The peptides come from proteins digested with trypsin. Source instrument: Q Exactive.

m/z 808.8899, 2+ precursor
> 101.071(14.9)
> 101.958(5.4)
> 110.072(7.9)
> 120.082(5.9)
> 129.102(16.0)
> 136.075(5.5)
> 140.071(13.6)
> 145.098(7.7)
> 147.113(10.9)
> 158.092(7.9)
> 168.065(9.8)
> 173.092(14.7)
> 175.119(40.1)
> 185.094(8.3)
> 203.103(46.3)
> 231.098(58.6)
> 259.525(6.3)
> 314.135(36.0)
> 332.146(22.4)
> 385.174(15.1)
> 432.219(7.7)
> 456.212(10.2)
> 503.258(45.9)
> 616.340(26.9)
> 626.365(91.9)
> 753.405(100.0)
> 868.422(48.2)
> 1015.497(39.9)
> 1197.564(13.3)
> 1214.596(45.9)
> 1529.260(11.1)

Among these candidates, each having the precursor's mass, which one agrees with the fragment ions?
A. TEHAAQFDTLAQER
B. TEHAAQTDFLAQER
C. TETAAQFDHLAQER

It's C: TETAAQFDHLAQER.

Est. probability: 0.99
Fragment matches:
| m/z | ion |
|---|---|
| 175.119 | y(1)+ |
| 432.219 | y(3)+ |
| 503.258 | y(4)+ |
| 616.340 | y(5)+ |
| 753.405 | y(6)+ |
| 868.422 | y(7)+ |
| 1015.497 | y(8)+ |
| 1214.596 | y(10)+ |
| 231.098 | b(2)+ |
| 332.146 | b(3)+ |
| 158.092 | y(1)-NH3+ |
| 1197.564 | y(10)-NH3+ |
| 314.135 | b(3)-H2O+ |
| 385.174 | b(4)-H2O+ |
| 456.212 | b(5)-H2O+ |
| 203.103 | a(2)+ |
| 145.098 | internal TA-CO |
| 173.092 | internal TA |
| 101.071 | imm Q |
| 110.072 | imm H |
| 120.082 | imm F |